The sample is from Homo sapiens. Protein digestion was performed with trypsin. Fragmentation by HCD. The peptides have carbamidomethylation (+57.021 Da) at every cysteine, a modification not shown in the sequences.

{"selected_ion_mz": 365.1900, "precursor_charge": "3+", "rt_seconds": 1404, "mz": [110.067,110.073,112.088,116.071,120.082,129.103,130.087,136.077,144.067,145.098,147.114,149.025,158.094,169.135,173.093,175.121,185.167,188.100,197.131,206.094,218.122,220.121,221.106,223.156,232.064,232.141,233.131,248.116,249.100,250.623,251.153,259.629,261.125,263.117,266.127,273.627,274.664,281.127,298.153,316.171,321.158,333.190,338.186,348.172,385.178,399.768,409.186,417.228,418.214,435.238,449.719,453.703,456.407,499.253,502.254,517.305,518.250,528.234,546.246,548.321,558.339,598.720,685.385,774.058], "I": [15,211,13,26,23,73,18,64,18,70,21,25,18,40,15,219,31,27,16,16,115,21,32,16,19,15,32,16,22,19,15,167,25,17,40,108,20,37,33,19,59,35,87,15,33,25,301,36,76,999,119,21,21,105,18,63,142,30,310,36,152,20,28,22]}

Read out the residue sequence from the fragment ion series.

At charge 3+, a precursor m/z of 365.1900 gives a neutral mass of 1092.548 Da.

y ions: C-terminus first, starting mass water plus a proton (19.018):
y1 175.121: +156.103 = R
y2 338.186: +163.065 = Y
y3 435.238: +97.052 = P
y4 548.321: +113.083 = L/I
y5 685.385: +137.064 = H
Delta mass, final y ion to intact peptide (MH+): 408.17 = unidentified residues

Stepping through the b ions from the N-terminus, beginning from a proton (1.007):
b1 144.067: +143.060 = T with the terminal +42.01
b2 281.127: +137.060 = H
b3 409.186: +128.059 = Q
b4 546.246: +137.060 = H

The peptide in the match is (ac)-THQHIPYR, at 1092.546 Da by calculation. Telling L from I takes more than these masses.

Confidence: high, 90%
Assignments: 435.238: y3+, 546.246: b4+, 409.186: b3+, 175.121: y1+, 110.073: H immonium, 518.250: a4+, 218.122: y3++, 273.627: b4++, 338.186: y2+, 418.214: y3-NH3+, 136.077: Y immonium, 321.158: y2-NH3+, 266.127: int HQ, 281.127: b2+, 417.228: y3-H2O+, 548.321: y4+, 233.131: int PY-CO, 528.234: b4-H2O+, 685.385: y5+, 116.071: a1+, 261.125: int PY, 274.664: y4++, 158.094: y1-NH3+, 144.067: b1+, 263.117: b2-H2O+, 223.156: int HI-CO, 251.153: int HI, 112.088: R-NH3 immonium